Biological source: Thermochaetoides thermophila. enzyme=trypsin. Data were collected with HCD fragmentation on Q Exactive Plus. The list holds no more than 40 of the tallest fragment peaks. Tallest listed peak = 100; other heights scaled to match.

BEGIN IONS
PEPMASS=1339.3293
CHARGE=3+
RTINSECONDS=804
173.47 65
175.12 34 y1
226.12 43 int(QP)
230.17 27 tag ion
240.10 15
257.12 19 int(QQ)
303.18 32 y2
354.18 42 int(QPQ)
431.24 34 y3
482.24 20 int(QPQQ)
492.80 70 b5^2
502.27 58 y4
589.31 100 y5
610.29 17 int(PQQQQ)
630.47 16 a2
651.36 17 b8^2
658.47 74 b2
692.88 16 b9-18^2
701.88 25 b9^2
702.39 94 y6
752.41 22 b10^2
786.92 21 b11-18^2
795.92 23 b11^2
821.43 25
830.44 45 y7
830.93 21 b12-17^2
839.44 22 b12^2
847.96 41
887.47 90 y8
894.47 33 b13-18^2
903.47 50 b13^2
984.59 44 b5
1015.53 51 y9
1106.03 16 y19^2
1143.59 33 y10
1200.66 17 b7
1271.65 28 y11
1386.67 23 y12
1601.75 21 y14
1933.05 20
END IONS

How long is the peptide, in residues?
A total of 32 residues.

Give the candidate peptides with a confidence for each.
(+229.16)-AK(+229.16)PNDSETTTSSQPQQQQSQDQQQGQLSAQQR
Confidence: 0.99

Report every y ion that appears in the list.
y1, y2, y3, y4, y5, y6, y7, y8, y9, y10, y11, y12, y14 and y19.